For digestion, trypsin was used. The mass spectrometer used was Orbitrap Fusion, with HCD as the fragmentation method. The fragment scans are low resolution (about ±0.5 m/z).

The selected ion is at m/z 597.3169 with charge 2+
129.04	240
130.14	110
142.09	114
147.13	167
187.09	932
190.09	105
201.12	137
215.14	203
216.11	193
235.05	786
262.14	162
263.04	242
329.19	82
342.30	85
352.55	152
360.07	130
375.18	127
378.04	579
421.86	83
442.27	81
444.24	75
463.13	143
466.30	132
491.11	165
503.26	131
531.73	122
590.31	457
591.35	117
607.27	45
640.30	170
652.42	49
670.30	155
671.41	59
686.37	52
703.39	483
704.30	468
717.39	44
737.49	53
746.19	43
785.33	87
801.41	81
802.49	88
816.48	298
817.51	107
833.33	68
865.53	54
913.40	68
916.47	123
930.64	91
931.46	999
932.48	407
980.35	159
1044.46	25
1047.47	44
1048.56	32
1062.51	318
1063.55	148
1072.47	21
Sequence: MMDLISKIDK
Match confidence: 0.99
Chemical formula: C51H92N12O16S2
Matched intensity: 58%
Cleavages seen: 9 of 9
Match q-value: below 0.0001
Residues the ladder does not order: none
What each peak is: 129.04 is y(1)-H2O | 147.13 is y(1) | 235.05 is a(2) | 262.14 is y(2) | 263.04 is b(2) | 360.07 is b(3)-H2O | 375.18 is y(3) | 378.04 is b(3) | 463.13 is a(4) | 466.30 is y(8)^2 | 491.11 is b(4) | 503.26 is y(4) | 531.73 is y(9)^2 | 590.31 is y(5) | 591.35 is y(5) iso1 | 686.37 is y(6)-NH3 | 703.39 is y(6) | 801.41 is b(7)-H2O | 816.48 is y(7) | 817.51 is y(7) iso1 | 913.40 is y(8)-H2O | 931.46 is y(8) | 1044.46 is y(9)-H2O | 1047.47 is b(9) | 1048.56 is b(9) iso1 | 1062.51 is y(9) | 1063.55 is y(9) iso1